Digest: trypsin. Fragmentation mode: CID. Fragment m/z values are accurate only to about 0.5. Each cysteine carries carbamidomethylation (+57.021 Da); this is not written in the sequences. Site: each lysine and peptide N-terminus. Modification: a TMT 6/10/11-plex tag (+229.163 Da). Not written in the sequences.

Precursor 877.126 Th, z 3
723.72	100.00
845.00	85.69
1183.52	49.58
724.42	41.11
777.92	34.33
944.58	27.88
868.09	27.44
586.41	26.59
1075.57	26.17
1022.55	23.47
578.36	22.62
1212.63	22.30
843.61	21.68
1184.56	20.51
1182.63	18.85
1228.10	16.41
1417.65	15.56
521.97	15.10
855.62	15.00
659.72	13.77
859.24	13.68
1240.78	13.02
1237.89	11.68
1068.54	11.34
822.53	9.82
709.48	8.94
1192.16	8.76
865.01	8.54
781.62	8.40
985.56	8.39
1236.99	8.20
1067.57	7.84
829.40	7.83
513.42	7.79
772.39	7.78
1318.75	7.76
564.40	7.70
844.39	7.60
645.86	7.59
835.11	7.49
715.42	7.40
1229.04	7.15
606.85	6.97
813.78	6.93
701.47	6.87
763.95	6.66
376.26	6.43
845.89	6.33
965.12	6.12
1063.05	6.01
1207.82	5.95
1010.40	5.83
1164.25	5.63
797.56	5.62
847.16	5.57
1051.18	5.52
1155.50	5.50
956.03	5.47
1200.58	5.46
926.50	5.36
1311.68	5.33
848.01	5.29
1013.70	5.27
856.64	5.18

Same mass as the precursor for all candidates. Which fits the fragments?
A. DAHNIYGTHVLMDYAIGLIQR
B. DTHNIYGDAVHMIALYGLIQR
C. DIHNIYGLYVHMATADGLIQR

Best fit: C
Matching the b and y ions to the spectrum gives 6 for A, 6 for B and 24 for C.

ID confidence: 0.99
Annotation:
  586.41 y5
  701.47 y6
  772.39 y7
  944.58 y9
  1075.57 y10
  1212.63 y11
  606.85 y11^2+
  1311.68 y12
  724.42 y19^3+
  822.53 b5
  985.56 b6
  521.97 b7^2+
  1318.75 b9
  1417.65 b10
  777.92 b11^2+
  843.61 b12^2+
  965.12 b15^2+
  1022.55 b16^2+
  1051.18 b17^2+
  1164.25 b19^2+
  1228.10 b20^2+
  926.50 y9-18
  956.03 b15-18^2+
  1013.70 b16-18^2+
  578.36 b8^2+ or b3-17
  709.48 b4 or b10^2+